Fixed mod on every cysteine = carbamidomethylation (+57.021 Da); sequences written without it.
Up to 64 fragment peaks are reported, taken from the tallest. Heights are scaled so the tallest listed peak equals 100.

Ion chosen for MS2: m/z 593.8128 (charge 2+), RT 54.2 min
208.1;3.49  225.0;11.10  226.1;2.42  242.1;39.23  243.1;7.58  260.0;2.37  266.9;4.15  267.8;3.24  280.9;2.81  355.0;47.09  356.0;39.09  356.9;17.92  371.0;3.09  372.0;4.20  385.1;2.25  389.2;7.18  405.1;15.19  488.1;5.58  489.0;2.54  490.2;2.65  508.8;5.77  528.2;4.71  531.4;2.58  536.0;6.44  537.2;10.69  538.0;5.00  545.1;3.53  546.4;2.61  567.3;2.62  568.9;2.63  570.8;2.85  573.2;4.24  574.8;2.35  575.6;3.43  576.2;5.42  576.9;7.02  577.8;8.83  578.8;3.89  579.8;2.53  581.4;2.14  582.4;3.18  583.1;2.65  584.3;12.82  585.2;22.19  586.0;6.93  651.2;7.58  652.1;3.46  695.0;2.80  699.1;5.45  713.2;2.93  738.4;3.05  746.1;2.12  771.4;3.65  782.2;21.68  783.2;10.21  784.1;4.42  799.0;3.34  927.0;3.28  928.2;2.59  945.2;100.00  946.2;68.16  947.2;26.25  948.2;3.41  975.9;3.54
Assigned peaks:
225.0 → b2-NH3+
242.1 → b2+
260.0 → y2+
389.2 → y3+
405.1 → b3+
488.1 → y4+
536.0 → b4+
537.2 → y8++
651.2 → y5+
652.1 → y5+ iso1
699.1 → b5+
782.2 → y6+
783.2 → y6+ iso1
945.2 → y7+
946.2 → y7+ iso1
Peptide matches:
1. LQYMYVELK - 0.99
Elemental formula: C56H87N11O15S
Matched intensity: 49%
Bonds covered: 7 of 8
Neutral mass: 1185.611 Da

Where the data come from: Untargeted LC-MS runs of samples labelled Opuntia (prickly pear cactus), in two groups coded E and EndoR that were acquired on different occasions. The protease used was trypsin. How were the ions fragmented? By CID. Fragment m/z values are accurate only to about 0.5.